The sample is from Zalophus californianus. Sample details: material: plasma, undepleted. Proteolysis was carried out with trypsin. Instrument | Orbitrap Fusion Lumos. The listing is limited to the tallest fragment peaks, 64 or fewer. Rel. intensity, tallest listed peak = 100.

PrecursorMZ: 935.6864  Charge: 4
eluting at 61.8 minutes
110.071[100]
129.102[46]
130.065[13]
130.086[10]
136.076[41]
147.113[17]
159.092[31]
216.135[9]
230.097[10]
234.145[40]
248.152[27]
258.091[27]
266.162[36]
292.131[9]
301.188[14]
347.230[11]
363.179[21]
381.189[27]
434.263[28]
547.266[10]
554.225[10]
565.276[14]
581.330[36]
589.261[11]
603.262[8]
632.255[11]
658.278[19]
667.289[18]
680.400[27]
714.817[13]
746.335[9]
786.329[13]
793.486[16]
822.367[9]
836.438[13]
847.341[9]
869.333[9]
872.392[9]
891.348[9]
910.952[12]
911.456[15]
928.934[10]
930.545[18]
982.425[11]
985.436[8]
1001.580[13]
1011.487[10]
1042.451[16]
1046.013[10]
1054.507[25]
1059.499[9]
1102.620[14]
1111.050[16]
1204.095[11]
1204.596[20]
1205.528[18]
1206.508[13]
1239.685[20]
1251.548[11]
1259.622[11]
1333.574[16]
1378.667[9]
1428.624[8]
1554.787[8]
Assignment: HKDPSPC[+57.0215]YGYQWLSAEHEEADHTAHLVFSLSK, near certain, 99%
Modifications: carbamidomethylation on C7
Chemical formula: C167H239N45O52S
Calculated mass: 3738.7161 Da
Cleavages seen: 23 of 31
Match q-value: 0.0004
Source protein: Alpha-2-macroglobulin (LOC113922167, A0A6J2D0A8)
Protein positions: 425-456
Taxon: Zalophus californianus
Observed mass: 3738.716 Da
Peak annotations:
m/z 147.113: y1 +K
m/z 234.145: y2 +S
m/z 347.230: y3 +L
m/z 434.263: y4 +S
m/z 581.330: y5 +F
m/z 680.400: y6 +V
m/z 793.486: y7 +L
m/z 930.545: y8 +H
m/z 1001.580: y9 +A
m/z 1102.620: y10 +T
m/z 1239.685: y11 +H
m/z 1554.787: y14 +EAD
m/z 910.952: y16²⁺ +HE
m/z 1054.507: y19²⁺ +SAE
m/z 1111.050: y20²⁺ +L
m/z 1204.095: y21²⁺ +W
m/z 266.162: b2 +HK
m/z 381.189: b3 +D
m/z 565.276: b5 +PS
m/z 822.367: b7 +PC[+57.0215]
m/z 985.436: b8 +Y
m/z 1042.451: b9 +G
m/z 603.262: b10²⁺ +Y
m/z 1333.574: b11 +Q
m/z 667.289: b11²⁺
m/z 129.102: y1-H2O
m/z 130.086: y1-NH3
m/z 216.135: y2-H2O
m/z 1259.622: y22-NH3²⁺
m/z 248.152: b2-H2O
m/z 363.179: b3-H2O
m/z 547.266: b5-H2O
m/z 658.278: b11-H2O²⁺
m/z 230.097: internal PC[+57.0215]-CO
m/z 258.091: internal PC[+57.0215]
m/z 292.131: internal YQ
m/z 110.071: imm(H)
m/z 136.076: imm(Y)
m/z 159.092: imm(W)
m/z 911.456: y16²⁺ isotope
m/z 1204.596: y21²⁺ isotope